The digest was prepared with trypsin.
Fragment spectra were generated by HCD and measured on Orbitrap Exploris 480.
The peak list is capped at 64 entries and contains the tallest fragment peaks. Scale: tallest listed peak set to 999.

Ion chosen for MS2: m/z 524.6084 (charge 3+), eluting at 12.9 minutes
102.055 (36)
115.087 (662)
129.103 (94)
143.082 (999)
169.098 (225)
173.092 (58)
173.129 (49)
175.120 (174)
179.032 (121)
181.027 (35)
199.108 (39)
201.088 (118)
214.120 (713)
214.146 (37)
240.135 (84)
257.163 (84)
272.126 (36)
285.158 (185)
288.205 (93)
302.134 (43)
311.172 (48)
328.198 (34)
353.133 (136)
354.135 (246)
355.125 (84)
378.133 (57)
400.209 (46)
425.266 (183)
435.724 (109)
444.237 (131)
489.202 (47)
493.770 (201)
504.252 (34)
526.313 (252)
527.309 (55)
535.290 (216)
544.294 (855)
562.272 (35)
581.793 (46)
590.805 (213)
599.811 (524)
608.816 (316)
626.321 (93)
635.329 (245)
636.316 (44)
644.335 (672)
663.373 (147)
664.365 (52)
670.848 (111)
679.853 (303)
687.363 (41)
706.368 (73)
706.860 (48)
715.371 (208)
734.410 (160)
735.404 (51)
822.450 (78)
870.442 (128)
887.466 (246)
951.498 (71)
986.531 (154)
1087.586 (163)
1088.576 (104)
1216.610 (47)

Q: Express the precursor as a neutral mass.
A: The expression (m/z − 1.00728) × 3 evaluates to 1570.803 Da.

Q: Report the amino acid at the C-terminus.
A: Arginine, R.

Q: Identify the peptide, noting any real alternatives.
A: AAAAAETVH(+15.99)AHTHLR
Confidence in the match: 90%
Next best: nothing close

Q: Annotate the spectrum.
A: 102.055 (imm. E), 115.087 (a2+), 143.082 (b2+), 173.092 (AE-CO internal), 175.120 (y1+), 201.088 (AE internal), 214.120 (b3+), 257.163 (a4+), 272.126 (AAE internal), 285.158 (b4+), 288.205 (y2+), 302.134 (AET internal), 425.266 (y3+), 435.724 (y7-NH3++), 444.237 (y7++), 493.770 (y8++), 526.313 (y4+), 535.290 (y9-H2O++), 544.294 (y9++), 599.811 (y10-H2O++), 608.816 (y10++), 635.329 (y11-H2O++), 644.335 (y11++), 663.373 (y5+), 670.848 (y12-H2O++), 679.853 (y12++), 706.368 (y13-H2O++), 706.860 (y13-NH3++), 715.371 (y13++), 734.410 (y6+), 870.442 (y7-NH3+), 887.466 (y7+), 986.531 (y8+), 1087.586 (y9+)

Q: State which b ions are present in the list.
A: b2, b3 and b4.